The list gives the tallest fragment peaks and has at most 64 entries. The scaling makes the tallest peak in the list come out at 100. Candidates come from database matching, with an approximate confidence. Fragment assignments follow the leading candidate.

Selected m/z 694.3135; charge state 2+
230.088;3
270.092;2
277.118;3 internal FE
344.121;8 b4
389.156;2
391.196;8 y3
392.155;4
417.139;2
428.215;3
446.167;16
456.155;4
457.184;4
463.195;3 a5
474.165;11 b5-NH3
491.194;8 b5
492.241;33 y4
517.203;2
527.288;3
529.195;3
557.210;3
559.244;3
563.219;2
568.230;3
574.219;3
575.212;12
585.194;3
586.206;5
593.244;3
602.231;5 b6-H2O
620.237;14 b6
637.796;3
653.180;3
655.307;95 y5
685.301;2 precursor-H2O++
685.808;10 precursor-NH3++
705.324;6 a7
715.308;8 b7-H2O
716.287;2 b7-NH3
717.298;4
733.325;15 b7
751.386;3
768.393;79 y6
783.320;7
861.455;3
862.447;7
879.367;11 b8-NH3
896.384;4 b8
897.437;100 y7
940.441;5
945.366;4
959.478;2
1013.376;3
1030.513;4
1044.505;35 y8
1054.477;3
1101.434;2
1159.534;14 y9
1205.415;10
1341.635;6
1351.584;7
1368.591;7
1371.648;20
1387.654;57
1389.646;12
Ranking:
* GGNDFEIYTSER, probability 0.99
Order not fixed by the main ion series: G1-N3, S10-R12

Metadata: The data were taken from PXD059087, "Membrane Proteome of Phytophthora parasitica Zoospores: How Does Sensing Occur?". Species: Phytophthora nicotianae. Sample details: material: zoospore flagella membrane fraction; time: zoospore stage; medium: V8 liquid medium, then 2% water agar for 7 days, zoospores released in water; extract: membrane-enriched (Mem-PER), SDS-PAGE gel band in-gel tryptic digest. enzyme=trypsin. MS used: timsTOF Pro.